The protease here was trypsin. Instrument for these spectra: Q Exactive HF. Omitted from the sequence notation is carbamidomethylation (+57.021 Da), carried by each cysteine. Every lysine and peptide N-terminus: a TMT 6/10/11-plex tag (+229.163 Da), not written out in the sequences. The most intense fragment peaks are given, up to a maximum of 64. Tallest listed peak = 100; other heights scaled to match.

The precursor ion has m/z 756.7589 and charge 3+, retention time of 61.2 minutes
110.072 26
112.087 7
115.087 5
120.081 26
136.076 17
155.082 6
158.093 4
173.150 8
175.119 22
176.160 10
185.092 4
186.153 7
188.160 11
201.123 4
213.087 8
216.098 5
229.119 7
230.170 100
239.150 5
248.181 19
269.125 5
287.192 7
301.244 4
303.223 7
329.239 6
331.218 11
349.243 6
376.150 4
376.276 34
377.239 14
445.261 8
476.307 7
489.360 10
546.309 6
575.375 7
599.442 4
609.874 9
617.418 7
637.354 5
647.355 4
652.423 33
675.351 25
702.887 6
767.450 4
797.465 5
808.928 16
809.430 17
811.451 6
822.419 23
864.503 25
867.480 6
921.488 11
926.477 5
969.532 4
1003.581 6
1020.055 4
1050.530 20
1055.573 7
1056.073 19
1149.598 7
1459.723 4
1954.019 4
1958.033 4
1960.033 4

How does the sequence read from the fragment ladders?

The precursor ion (m/z 756.7589, charge 3+) has a neutral mass of 2267.255 Da.

Series: y; read from: C-terminus; start: water plus a proton (19.018):
y1 376.276: +357.258 = K(+229.16)
y2 489.360: +113.084 = L/I
y3 652.423: +163.063 = Y
y4 767.450: +115.027 = D
y5 864.503: +97.053 = P
What remains between the final y ion and the whole peptide (MH+)? 1403.76 = residues not identified by this step

Reading the b ions from the N-terminus, with a proton (1.007) as the start:
b1 331.218: +330.211 = T with the terminal +229.16
b2 445.261: +114.043 = N
b3 546.309: +101.048 = T
b4 675.351: +129.042 = E
b5 822.419: +147.068 = F
b6 921.488: +99.069 = V
b7 1050.530: +129.042 = E
b8 1149.598: +99.068 = V

Given the precursor mass, the b ion at 1149.598 and the y ion at 864.503 break bonds that are 255.17 apart: maybe R + V; order not shown

Reading, N- to C-terminus: TNTEFVEV<gap 255.17>PDYLK (unresolved stretches are given as masses). Any L could be I.

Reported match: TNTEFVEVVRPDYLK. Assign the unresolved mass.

VR accounts for the 255.17 gap (calc. 255.170).
Peptide mass: 2267.257 Da (calculated).

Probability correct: 99%
Interpreted peaks: 230.170 = whole tag; 376.276 = y1; 652.423 = y3; 120.081 = immonium F; 675.351 = b4; 864.503 = y5; 822.419 = b5; 1050.530 = b7; 136.076 = immonium Y; 809.430 = b12^2 13C; 808.928 = b12^2; 331.218 = b1; 921.488 = b6; 489.360 = y2; 609.874 = y8^2; 213.087 = internal PD; 445.261 = b2; 1149.598 = b8; 229.119 = internal VE; 303.223 = a1; 112.087 = immonium R-17; 546.309 = b3; 1003.581 = y6-17; 702.887 = b10^2; 797.465 = y11^2; 216.098 = internal NT; 767.450 = y4; 969.532 = y14^2; 201.123 = internal VE-28; 185.092 = internal PD-28; 647.355 = a4; 376.150 = internal PDY